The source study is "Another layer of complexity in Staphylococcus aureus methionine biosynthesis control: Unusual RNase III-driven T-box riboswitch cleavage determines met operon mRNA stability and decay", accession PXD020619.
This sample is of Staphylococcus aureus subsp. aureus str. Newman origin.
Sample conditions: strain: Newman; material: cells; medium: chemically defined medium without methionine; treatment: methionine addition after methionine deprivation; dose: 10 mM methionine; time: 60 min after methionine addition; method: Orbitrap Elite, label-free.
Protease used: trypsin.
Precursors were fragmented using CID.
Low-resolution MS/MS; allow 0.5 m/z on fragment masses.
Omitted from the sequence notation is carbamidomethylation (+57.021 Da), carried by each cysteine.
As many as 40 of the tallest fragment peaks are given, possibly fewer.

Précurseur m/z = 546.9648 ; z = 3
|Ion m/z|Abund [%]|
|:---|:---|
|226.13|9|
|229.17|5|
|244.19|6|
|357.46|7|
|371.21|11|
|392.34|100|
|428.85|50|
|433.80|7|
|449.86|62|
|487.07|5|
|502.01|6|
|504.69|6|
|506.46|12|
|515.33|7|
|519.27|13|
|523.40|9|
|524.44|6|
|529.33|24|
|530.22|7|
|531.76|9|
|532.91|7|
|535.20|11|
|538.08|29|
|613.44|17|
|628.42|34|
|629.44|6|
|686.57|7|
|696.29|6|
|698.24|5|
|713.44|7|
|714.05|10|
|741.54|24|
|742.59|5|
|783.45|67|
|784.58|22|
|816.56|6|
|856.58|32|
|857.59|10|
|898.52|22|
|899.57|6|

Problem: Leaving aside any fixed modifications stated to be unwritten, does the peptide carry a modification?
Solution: No modifications to list.

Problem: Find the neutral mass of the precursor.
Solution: From (m/z − 1.00728) × 3 we get 1637.873 Da.

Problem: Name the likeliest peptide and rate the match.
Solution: DKTGLLLDPYFAGTK (confident)

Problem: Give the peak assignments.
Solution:
226.13,b2-H2O
244.19,b2
371.21,b7++
392.34,y7++
428.85,b8++
449.86,y8++
506.46,y9++
515.33,b5
523.40,y5
628.42,b6
629.44,b6 isotope
686.57,y6
741.54,b7
742.59,b7 isotope
783.45,y7
784.58,y7 isotope
856.58,b8
857.59,b8 isotope
898.52,y8
899.57,y8 isotope

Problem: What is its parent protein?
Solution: Glycerol kinase (glpK, A6QGJ8), residues 125 to 139.

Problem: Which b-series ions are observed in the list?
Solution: b2, b5, b6, b7 and b8.

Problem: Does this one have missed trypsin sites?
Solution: The number of missed sites is 1: after K2.